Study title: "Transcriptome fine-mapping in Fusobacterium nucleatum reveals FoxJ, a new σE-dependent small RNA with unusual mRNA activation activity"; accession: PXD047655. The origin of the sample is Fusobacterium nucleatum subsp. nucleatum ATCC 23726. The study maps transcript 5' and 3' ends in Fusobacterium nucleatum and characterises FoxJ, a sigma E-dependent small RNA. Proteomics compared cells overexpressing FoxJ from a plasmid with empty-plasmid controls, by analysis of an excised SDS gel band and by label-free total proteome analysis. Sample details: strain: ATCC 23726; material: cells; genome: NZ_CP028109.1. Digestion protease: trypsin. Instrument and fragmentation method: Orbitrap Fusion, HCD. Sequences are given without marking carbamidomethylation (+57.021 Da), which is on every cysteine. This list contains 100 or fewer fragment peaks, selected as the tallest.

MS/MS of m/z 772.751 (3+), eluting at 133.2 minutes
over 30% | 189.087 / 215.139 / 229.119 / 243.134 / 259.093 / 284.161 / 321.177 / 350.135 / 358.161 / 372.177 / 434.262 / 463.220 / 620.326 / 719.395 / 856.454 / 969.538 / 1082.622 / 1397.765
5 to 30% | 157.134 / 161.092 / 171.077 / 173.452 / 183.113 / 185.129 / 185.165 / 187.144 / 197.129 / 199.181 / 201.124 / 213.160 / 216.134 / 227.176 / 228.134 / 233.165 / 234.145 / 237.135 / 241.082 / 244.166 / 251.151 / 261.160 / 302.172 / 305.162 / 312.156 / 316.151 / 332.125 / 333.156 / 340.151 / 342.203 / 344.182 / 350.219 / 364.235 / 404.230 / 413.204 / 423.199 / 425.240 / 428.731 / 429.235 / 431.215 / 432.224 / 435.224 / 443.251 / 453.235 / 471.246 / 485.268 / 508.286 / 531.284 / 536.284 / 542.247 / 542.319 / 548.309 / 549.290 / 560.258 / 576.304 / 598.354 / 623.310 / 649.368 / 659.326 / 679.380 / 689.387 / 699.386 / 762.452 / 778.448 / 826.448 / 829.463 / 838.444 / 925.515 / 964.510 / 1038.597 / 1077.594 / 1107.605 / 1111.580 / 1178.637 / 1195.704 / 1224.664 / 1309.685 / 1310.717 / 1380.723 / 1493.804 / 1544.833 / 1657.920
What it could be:
1) STLEEVIFSDLIIHVADISSK, 0.99
Chemical formula: C104H170N24O35; Calculated mass: 2315.2260 Da; Bonds covered: 17 of 20; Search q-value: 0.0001; Protein match: GTPase HflX (hflX, D5RDR1); Protein's organism: Fusobacterium nucleatum; Order not shown by the fragments: S1-T2, S9-D10, S20-K21
Assignments:
161.092: y3++
171.077: b2-H2O
183.113: int(IS-H2O)
185.165: int(VI-CO)
187.144: int(TL-CO)
189.087: b2
197.129: int(TL-H2O)
199.181: int(LI-CO)
201.124: int(IS)
213.160: int(VI)
215.139: int(TL)
216.134: y2-H2O
227.176: int(LI)
229.119: int(EV)
233.165: int(IF-CO)
234.145: y2
237.135: int(HV)
241.082: int(EE-H2O)
243.134: int(LE)
251.151: int(IH)
259.093: int(EE)
261.160: int(IF)
284.161: b3-H2O
302.172: b3
316.151: int(SDL)
321.177: y3
332.125: int(FSD-H2O)
340.151: int(EEV-H2O)
342.203: int(EVI)
344.182: int(TLE)
350.135: int(FSD)
350.219: int(IHV)
358.161: int(EEV)
364.235: int(IIH)
372.177: int(LEE)
413.204: b4-H2O
423.199: int(HVAD)
428.731: y8++
429.235: int(SDLI)
431.215: b4
434.262: y4
463.220: int(IFSD)
471.246: int(LEEV)
485.268: y9++
542.247: b5-H2O
549.290: y5
560.258: b5
598.354: y11++
620.326: y6
659.326: b6
699.386: y13++
719.395: y7
829.463: y15++
838.444: y8-H2O
856.454: y8
969.538: y9
1082.622: y10
1195.704: y11
1397.765: y13
1544.833: y14
1657.920: y15